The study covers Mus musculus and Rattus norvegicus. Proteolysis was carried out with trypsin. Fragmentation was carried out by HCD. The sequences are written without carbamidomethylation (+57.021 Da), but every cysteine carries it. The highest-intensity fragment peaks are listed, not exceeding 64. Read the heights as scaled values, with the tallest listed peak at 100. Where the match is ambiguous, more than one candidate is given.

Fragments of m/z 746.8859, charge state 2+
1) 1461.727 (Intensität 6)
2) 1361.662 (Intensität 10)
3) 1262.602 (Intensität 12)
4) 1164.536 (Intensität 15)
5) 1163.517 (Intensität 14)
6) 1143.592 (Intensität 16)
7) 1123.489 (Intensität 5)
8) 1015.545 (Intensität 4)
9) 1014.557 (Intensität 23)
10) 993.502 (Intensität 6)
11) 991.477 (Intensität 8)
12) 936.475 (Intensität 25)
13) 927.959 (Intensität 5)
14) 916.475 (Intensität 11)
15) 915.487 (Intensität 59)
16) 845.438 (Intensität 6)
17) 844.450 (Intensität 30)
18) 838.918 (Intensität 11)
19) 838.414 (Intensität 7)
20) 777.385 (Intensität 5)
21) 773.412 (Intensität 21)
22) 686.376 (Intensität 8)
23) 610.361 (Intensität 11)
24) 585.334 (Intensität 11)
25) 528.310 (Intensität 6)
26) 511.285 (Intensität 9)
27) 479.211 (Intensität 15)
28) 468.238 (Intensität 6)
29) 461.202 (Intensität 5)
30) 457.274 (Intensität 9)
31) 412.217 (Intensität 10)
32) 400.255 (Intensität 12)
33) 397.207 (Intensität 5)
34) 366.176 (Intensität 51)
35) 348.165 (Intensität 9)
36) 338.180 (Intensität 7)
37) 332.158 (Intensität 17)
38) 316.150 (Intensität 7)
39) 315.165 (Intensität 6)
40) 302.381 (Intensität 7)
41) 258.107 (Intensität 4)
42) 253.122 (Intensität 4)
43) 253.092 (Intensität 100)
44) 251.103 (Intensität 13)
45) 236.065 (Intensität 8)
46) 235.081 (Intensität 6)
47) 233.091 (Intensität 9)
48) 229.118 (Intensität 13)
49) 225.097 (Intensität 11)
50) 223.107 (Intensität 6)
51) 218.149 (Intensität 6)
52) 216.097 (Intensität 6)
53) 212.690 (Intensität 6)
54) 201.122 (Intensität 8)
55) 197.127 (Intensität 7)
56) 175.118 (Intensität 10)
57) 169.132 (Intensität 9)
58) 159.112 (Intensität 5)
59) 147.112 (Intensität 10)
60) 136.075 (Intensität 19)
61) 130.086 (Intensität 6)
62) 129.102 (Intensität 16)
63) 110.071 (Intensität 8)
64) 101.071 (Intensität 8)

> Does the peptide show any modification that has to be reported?
No, none.

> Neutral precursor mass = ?
1491.757 Da, the result of (m/z minus 1.00728) times 2.

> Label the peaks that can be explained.
  147.112 y1+
  400.255 y4+
  457.274 y5+
  528.310 y6+
  585.334 y7+
  686.376 y8+
  773.412 y9+
  844.450 y10+
  915.487 y11+
  1014.557 y12+
  1143.592 y13+
  251.103 b2+
  479.211 b4+
  129.102 y1-H2O+
  130.086 y1-NH3+
  511.285 y6-NH3+
  233.091 b2-H2O+
  332.158 b3-H2O+
  461.202 b4-H2O+
  223.107 a2+
  316.150 internal SVE
  136.075 Y immonium
  916.475 y11+ isotope
  1015.545 y12+ isotope

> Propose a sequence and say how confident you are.
YSVEVAASTGAGPGVK [99%]
Likely interfering peptide: DHLPVSQVVVGDTDRQGSEAK/3 at m/z 746.38, with y2+ 218.149, b2+ 253.092, b3+ 366.176, b7+ 777.385, y9+ 991.477, y11+ 1163.517, y12+ 1262.602, y13+ 1361.662